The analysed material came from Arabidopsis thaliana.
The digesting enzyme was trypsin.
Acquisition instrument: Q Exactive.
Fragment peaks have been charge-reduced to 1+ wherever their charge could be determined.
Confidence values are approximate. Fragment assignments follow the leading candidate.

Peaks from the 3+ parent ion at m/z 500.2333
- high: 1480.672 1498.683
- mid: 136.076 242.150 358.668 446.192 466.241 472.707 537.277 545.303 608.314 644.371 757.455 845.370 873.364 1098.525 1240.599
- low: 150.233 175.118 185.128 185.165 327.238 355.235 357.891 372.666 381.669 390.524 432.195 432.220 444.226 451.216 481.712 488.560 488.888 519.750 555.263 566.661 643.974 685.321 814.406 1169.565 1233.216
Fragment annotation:
y1 +R: 175.118
y3 +YQ: 466.241
y4 +A: 537.277
y5 +A: 608.314
y9: 1098.525
y10 +A: 1169.565
y10+++: 390.524
y11 +A: 1240.599
y12++ +E: 685.321
b8-H2O: 873.364
parent: 1498.683
imm Y: 136.076
Proposed peptide: EEAAPLIEAAYQR and a calcium ion in place of two protons (+37.947 Da), position not fixed by the fragments
Reliability: 90%
Other contenders: -